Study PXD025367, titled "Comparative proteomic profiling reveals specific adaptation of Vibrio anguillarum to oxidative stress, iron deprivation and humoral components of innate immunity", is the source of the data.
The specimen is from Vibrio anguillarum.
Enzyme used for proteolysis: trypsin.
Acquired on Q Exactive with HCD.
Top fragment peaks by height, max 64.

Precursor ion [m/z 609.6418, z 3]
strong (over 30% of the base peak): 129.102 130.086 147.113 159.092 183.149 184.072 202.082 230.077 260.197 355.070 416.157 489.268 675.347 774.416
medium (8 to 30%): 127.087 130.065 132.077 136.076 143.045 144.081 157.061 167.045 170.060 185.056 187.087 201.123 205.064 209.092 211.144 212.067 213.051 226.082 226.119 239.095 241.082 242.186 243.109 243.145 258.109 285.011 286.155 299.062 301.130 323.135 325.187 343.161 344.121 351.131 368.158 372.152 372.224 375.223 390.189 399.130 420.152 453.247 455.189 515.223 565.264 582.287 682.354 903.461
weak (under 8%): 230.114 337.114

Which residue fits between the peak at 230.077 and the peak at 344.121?
The gap is 114.044, which matches asparagine (N), residue mass 114.043.

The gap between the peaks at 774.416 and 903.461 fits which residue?
Measured gap 129.045 versus residue mass 129.043: a match to glutamate (E).

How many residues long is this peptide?
The peptide has 15 residues.

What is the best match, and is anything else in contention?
{"NDNKPINQEVWNDLK": "very strong"}

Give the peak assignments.
129.102 [y1-H2O+]; 260.197 [y2+]; 675.347 [y5+]; 230.077 [b2+]; 147.113 [y1+]; 159.092 [W immonium]; 774.416 [y6+]; 489.268 [y4+]; 183.149 [PI-CO internal]; 416.157 [WND internal]; 130.086 [y1-NH3+]; 202.082 [a2+]; 375.223 [y3+]; 213.051 [b2-NH3+]; 243.109 [NQ internal]; 325.187 [PIN internal]; 343.161 [NDL internal]; 903.461 [y7+]; 286.155 [VW internal]; 243.145 [NK internal]; 344.121 [b3+]; 211.144 [PI internal]; 258.109 [QE internal]; 212.067 [b2-H2O+]; 301.130 [WN internal]; 515.223 [VWND internal]; 455.189 [b4-NH3+]; 242.186 [y2-H2O+]; 582.287 [PINQE internal]; 372.152 [NQE internal]; 682.354 [b6+]; 453.247 [PINQ internal]; 390.189 [b7-NH3++]; 230.114 [QE-CO internal]

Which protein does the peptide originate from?
Phosphoenolpyruvate carboxykinase (ATP) (pckA, A0A191W0T9), residues 93 to 107.

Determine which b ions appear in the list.
b2, b3 and b6.

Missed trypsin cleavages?
No missed cleavages.